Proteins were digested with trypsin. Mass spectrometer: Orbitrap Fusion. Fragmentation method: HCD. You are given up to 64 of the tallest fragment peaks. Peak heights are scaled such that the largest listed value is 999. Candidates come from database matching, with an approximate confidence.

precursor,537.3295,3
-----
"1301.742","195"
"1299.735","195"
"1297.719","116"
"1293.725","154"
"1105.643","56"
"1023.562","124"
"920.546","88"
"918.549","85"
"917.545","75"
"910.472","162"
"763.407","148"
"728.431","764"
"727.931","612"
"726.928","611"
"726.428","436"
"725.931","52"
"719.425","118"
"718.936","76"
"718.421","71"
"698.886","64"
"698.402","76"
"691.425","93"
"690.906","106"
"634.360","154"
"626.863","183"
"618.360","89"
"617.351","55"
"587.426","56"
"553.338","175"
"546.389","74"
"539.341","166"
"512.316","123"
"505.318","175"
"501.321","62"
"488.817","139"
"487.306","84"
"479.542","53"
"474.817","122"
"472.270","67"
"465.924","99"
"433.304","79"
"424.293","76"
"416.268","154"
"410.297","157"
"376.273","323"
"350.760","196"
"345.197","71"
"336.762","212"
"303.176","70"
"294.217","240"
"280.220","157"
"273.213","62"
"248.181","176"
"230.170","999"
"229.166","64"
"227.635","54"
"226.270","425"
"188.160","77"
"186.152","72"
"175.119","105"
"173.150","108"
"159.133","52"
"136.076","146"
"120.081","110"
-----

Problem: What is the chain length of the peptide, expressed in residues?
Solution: Peptide length = 7 residues.

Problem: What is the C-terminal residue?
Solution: The residue is lysine (K).

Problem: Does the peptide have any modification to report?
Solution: Yes, a TMT 6/10/11-plex tag on the N-terminus, a TMT 6/10/11-plex tag on K1 and a TMT 6/10/11-plex tag on K7.

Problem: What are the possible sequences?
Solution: (+229.16)-K(+229.16)LFEEEK(+229.16)
ID confidence: high

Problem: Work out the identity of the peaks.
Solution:
ion	m/z
y1	376.273
y2	505.318
y3	634.360
y4	763.407
y5	910.472
y6	1023.562
b1	587.426
b1 2+	294.217
b2 2+	350.760
b3 2+	424.293
b4 2+	488.817
b5 2+	553.338
y2-H2O	487.306
immonium F	120.081
whole tag	230.170

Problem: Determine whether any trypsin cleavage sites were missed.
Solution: 1, C-terminal to K1.